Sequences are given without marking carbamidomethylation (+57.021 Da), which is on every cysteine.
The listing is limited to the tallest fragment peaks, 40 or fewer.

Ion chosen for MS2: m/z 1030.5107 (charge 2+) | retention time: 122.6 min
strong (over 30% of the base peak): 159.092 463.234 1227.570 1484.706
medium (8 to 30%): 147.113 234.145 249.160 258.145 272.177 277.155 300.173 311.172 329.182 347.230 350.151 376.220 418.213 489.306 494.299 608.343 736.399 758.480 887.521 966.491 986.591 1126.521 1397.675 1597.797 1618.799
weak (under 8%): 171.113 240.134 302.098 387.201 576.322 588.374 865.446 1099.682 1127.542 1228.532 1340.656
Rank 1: LYWLSGLTCTEQNFISK - firm
Mods: only the fixed ones | Elemental formula: C94H142N22O28S | Theoretical neutral mass: 2059.0085 Da | Precursor error: -0.8 ppm | Bonds covered: 15 of 16 | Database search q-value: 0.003 | Protein match: S-formylglutathione hydrolase (Esd, Q9R0P3) | Species: Mus musculus | Order not fixed by the main ion series: L1-Y2
Assignments:
147.113,y(1)
234.145,y(2)
347.230,y(3)
494.299,y(4)
608.343,y(5)
736.399,y(6)
865.446,y(7)
966.491,y(8)
1126.521,y(9)
1227.570,y(10)
1340.656,y(11)
1397.675,y(12)
1484.706,y(13)
1597.797,y(14)
277.155,b(2)
463.234,b(3)
576.322,b(4)
249.160,a(2)
171.113,internal GL
240.134,internal LSG-H2O
258.145,internal LSG
272.177,internal WL-CO
300.173,internal WL
350.151,internal YW
387.201,internal WLS
159.092,imm W

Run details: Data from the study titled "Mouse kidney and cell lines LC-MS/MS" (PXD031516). Organism of origin: Mus musculus. Recorded for this sample: genotype: wild type. For digestion, trypsin was used. Fragment ions were generated by HCD.